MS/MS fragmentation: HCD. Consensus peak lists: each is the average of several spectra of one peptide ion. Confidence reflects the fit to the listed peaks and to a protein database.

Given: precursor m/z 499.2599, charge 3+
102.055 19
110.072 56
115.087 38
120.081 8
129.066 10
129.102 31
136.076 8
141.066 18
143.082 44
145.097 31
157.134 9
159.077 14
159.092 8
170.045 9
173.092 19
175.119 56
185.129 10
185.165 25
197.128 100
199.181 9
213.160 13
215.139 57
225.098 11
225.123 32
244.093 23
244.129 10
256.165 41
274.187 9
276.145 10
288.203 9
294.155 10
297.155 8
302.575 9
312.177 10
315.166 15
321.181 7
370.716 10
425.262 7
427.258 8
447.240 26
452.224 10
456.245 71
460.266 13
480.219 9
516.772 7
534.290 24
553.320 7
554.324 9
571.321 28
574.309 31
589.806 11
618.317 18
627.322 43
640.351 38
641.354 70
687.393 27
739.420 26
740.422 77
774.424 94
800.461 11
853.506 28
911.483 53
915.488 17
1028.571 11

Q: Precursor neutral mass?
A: With 1.00728 as the proton mass, (m/z − 1.00728) × 3 = 1494.758 Da.

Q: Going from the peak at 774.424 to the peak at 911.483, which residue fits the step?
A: The residue matching the gap of 137.059 is histidine (H), residue mass 137.059.

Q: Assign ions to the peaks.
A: 175.12 y1 +R, 274.19 y2 +V, 460.27 y3 +W, 574.31 y4 +N, 687.39 y5 +I, 774.42 y6 +S, 911.48 y7 +H, 456.25 y7^2, 534.29 y9^2 +GV, 627.32 y11^2 +GE, 447.24 y7-H2O^2, 589.81 y10-H2O^2, 618.32 y11-H2O^2, 225.12 b2-H2O, 102.06 a1, 215.14 a2, 225.10 int. HS, 244.09 int. GEG, 294.16 int. GVH, 297.16 int. SIN-H2O, 315.17 int. SIN, 452.22 int. HSIN, 110.07 imm H, 159.09 imm W

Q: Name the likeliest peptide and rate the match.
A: ELGEGVHSINWVR
Est. probability: 0.99

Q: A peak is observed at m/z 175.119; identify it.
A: m/z 175.119, ion y1, the last residue (R), charge 1+.